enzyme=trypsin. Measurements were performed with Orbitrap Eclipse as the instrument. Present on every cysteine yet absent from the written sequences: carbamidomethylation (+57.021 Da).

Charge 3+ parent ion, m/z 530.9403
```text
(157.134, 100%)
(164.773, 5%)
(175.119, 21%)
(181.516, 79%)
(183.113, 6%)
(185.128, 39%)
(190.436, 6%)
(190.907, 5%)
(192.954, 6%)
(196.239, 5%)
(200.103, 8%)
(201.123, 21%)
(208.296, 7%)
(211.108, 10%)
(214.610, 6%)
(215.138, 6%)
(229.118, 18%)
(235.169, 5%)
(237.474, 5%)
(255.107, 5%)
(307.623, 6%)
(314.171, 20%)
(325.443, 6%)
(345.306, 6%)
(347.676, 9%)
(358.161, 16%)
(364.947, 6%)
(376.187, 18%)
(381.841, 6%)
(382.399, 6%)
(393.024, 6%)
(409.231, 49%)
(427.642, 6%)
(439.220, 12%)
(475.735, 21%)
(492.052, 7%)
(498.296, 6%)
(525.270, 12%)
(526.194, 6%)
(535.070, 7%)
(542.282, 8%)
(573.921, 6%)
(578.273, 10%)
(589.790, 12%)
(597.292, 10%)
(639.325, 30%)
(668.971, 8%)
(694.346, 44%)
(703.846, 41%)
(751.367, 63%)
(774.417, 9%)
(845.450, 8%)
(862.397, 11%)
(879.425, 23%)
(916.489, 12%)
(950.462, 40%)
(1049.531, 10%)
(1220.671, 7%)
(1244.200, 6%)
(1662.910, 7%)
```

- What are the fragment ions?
  175.119  y1+
409.231  y3+
597.292  y5+
694.346  y6+
347.676  y6++
751.367  y7+
376.187  y7++
879.425  y8+
950.462  y9+
475.735  y9++
1049.531  y10+
525.270  y10++
589.790  y11++
639.325  y12++
703.846  y13++
185.128  b2+
314.171  b3+
542.282  b5+
862.397  y8-NH3+
157.134  a2+
200.103  int AQ
201.123  int EV-CO
211.108  int EV-H2O
229.118  int EV
358.161  int EVE

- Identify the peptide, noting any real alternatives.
  AIEVEVAQGPGMPHR 0.99